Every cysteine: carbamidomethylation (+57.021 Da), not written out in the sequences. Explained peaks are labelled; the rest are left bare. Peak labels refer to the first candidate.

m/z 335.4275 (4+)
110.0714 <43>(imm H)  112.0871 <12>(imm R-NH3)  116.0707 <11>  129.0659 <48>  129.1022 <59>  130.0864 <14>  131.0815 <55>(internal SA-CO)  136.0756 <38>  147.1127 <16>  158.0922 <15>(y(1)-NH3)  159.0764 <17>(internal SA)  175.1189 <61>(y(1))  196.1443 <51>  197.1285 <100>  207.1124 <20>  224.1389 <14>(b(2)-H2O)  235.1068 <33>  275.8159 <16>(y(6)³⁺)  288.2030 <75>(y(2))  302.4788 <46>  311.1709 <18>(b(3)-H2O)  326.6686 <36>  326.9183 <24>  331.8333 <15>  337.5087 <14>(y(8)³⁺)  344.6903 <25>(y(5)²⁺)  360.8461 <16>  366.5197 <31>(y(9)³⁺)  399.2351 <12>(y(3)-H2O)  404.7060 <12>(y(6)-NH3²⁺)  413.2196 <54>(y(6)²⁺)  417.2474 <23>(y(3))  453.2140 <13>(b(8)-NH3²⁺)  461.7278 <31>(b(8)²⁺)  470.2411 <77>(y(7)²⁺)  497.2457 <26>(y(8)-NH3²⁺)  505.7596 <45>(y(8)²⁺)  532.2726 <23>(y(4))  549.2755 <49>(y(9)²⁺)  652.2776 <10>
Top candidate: QISANHRDEIR, probability 99%
Modified residues: none
Precursor error: +0.7 ppm
Intensity explained: 59%
Cleavages seen: 9 of 10
Organism: Mytilus edulis

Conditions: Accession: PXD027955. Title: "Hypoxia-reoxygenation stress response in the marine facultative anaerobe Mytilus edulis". The sample comes from Mytilus edulis. Recorded for this sample: material: digestive gland mitochondria; extract: phosphoprotein enrichment; treatment: normoxic control. The protein sample was treated with trypsin for digestion. MS/MS acquired on Q Exactive.